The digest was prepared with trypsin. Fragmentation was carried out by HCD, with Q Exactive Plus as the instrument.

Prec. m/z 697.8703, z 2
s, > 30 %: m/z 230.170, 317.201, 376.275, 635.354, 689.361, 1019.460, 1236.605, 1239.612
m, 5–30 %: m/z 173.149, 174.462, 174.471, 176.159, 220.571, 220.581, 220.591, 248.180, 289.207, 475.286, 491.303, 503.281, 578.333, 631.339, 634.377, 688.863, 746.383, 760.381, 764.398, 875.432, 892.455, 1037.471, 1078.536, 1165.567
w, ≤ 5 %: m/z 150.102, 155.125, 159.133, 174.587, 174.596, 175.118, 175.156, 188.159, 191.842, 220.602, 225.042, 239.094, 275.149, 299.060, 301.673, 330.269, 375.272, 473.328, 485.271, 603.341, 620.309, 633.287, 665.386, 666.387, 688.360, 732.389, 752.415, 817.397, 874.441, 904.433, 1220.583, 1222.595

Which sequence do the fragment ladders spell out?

Precursor at m/z 697.8703 and 2+, hence neutral mass 1393.726 Da.

From a start of water plus a proton (19.018), the y ions read from the C-terminal end:
y1 376.275: +357.257 = K(+229.16)
y2 491.303: +115.028 = D
y3 578.333: +87.030 = S
y4 635.354: +57.021 = G
y5 764.398: +129.044 = E
y6 892.455: +128.057 = Q
y7 1078.536: +186.081 = W
Delta mass, final y ion to intact peptide (MH+): 316.20 = S with the terminal +229.16

Reading from the N-terminal end, the b series starts at a proton (1.007):
b1 317.201: +316.194 = S with the terminal +229.16
b2 503.281: +186.080 = W
b3 631.339: +128.058 = Q
b4 760.381: +129.042 = E
b5 817.397: +57.016 = G
b6 904.433: +87.036 = S
b7 1019.460: +115.027 = D
Step from the last b ion to MH+ less water: 357.26 = K(+229.16)

The match is (tmt)-SWQEGSDK(tmt) (calculated mass 1393.724 Da).

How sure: 99%
Annotation:
230.17: whole tag
289.21: a1
317.20: b1
376.28: y1
475.29: a2
485.27: b2-H2O
491.30: y2
503.28: b2
578.33: y3
603.34: a3
631.34: b3
635.35: y4
688.86: precursor-H2O++
689.36: precursor-NH3++
732.39: a4
746.38: y5-H2O
760.38: b4
764.40: y5
817.40: b5
874.44: y6-H2O
875.43: y6-NH3
892.46: y6
904.43: b6
1019.46: b7
1078.54: y7